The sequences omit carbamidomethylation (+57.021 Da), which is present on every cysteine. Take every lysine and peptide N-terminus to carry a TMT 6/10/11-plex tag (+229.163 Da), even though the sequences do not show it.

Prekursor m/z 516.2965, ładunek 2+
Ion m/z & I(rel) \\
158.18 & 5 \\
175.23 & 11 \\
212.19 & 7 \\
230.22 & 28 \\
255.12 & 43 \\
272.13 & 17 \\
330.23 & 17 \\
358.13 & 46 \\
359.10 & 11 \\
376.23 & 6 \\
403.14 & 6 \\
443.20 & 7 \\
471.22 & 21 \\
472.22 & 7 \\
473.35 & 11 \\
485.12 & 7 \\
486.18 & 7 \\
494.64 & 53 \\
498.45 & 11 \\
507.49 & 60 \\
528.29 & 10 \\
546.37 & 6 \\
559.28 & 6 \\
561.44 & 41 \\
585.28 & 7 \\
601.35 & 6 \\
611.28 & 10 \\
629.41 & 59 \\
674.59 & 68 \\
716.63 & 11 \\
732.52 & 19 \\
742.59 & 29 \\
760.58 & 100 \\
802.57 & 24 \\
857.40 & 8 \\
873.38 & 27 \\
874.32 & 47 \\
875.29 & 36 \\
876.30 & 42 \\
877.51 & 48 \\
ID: QLGTMPR
How sure: 99%
Modified residues: only the fixed ones; Intensity explained: 57%; Backbone bonds with an ion: 6 of 6; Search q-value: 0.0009; Residues whose order the peaks leave open: none
Peak assignments:
  175.23 y1
  272.13 y2
  403.14 y3
  561.44 y5
  674.59 y6
  358.13 b1
  471.22 b2
  528.29 b3
  629.41 b4
  760.58 b5
  857.40 b6
  158.18 y1-17
  486.18 y4-18
  611.28 b4-18
  742.59 b5-18
  330.23 a1
  443.20 a2
  601.35 a4
  732.52 a5
  507.49 precursor-18(2+)
  359.10 b1+i
  472.22 b2+i

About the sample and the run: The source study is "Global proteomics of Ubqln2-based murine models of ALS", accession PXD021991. Species listed for the study: Homo sapiens and Mus musculus. Recorded for this sample: material: hippocampus; tmt channels: Ubqln2 knockout and wild type littermates mixed; method: TMT10-plex SPS-MS3, Orbitrap Fusion; fraction: 6. Digestion enzyme: trypsin. Fragmentation mode: CID. MS2 resolution: low (0.5 m/z tolerance).